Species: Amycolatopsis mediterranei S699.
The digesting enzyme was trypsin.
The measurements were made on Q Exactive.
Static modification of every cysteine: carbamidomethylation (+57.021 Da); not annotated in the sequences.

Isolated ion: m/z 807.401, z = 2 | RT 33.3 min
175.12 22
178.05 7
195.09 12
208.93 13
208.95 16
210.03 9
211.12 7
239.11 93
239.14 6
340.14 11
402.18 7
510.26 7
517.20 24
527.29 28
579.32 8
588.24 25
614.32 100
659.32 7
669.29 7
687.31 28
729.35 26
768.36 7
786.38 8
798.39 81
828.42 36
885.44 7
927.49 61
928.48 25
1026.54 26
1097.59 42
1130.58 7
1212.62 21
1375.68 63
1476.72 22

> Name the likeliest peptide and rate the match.
HTYDAVVVDSPPTGR [99%]

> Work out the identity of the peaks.
175.12 y1, 211.12 a2, 239.11 b2, 402.18 b3, 510.26 y5-NH3, 517.20 b4, 527.29 y5, 588.24 b5, 614.32 y6, 659.32 a6, 669.29 b6-H2O, 687.31 b6, 729.35 y7, 768.36 b7-H2O, 786.38 b7, 798.39 prec-H2O 2+, 828.42 y8, 885.44 b8, 927.49 y9, 1097.59 y11, 1212.62 y12, 1375.68 y13, 1476.72 y14

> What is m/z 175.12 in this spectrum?
Identity of m/z 175.12: y1 - the last residue (R), charge 1+.